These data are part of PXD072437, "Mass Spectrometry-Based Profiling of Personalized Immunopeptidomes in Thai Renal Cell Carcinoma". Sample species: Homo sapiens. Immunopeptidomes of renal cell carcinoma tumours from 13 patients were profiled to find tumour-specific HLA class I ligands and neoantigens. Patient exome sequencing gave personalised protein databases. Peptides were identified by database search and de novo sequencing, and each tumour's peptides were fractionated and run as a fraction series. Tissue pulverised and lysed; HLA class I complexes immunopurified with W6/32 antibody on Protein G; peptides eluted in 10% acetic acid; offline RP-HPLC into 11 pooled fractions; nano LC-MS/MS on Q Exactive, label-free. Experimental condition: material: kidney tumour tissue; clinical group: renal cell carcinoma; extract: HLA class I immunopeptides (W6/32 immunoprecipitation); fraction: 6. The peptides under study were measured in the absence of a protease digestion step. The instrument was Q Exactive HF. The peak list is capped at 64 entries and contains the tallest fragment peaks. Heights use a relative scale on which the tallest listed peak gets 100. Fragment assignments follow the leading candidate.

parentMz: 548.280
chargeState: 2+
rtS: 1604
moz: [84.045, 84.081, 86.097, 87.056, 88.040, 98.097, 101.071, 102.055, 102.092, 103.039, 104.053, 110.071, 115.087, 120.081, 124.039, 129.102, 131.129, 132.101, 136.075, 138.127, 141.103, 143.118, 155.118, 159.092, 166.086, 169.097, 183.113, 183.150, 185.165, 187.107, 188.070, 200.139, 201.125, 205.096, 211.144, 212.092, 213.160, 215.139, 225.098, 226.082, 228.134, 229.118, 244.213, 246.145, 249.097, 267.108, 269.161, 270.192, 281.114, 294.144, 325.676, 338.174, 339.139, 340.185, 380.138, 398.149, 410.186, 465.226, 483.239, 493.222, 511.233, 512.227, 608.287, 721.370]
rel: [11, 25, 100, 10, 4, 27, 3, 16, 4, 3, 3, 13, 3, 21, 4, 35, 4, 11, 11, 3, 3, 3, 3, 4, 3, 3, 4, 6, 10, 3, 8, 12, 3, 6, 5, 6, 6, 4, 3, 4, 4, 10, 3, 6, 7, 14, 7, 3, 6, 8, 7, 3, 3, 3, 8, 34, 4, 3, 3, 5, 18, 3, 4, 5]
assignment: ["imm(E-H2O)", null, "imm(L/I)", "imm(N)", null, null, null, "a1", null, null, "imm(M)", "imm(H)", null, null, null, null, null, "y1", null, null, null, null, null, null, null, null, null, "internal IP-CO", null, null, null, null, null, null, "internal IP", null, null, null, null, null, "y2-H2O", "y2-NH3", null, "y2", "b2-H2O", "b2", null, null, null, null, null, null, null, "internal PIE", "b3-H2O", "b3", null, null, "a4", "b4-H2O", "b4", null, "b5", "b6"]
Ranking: {"EHMIPIENL": "99%"}
Formula: C48H78N12O15S | Monoisotopic mass: 1094.5430 Da | Intensity explained: 51% | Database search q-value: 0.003 | Source protein: Prolow-density lipoprotein receptor-related protein 1 (LRP1, Q07954) | Position in protein: 550-558 | Taxon: Homo sapiens | Measured neutral mass: 1094.545 Da | Residues whose order the peaks leave open: E1-H2